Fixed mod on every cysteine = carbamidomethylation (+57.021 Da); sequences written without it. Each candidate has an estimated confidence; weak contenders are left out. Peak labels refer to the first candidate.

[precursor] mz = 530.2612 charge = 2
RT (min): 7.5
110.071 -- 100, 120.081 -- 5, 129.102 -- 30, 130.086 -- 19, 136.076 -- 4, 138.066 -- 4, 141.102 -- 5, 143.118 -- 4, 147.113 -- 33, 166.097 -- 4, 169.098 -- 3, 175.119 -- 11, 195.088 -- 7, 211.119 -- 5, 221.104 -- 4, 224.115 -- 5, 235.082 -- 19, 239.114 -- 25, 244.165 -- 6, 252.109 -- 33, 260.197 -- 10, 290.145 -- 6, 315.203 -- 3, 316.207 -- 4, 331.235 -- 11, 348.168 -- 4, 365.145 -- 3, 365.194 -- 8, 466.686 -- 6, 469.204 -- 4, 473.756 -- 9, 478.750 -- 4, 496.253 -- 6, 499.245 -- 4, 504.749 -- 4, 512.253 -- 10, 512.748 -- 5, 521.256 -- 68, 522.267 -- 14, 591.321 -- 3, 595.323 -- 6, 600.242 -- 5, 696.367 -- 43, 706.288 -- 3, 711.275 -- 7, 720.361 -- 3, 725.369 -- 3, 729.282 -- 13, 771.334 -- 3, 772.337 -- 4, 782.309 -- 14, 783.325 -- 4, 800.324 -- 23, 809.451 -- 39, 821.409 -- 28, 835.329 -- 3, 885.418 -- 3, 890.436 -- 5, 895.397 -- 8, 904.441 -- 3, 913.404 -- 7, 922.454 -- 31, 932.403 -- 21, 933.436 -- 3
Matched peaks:
147.11	y1
260.20	y2
331.24	y3
591.32	y5
720.36	y6
821.41	y7
922.45	y8
239.11	b2
469.20	b4
600.24	b5
729.28	b6
365.15	b6^2
800.32	b7
913.40	b8
129.10	y1-18
130.09	y1-17
904.44	y8-18
221.10	b2-18
711.28	b6-18
782.31	b7-18
895.40	b8-18
211.12	a2
885.42	a8
521.26	parent-18^2
110.07	immonium H
Leading candidate: HTTEMEALK
Confidence: almost certain
Alternative assignments: none
Modified residues: none
Mass error: +1.1 ppm
Backbone bonds with an ion: 8 of 8
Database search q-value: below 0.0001

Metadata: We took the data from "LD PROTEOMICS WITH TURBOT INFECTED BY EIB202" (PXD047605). organism=Scophthalmus maximus. Recorded for this sample: material: liver lipid droplets; time: 48 hours post-injection; treatment: PBS injection (control). The peptides result from digestion with trypsin. These are HCD spectra acquired on Q Exactive HF.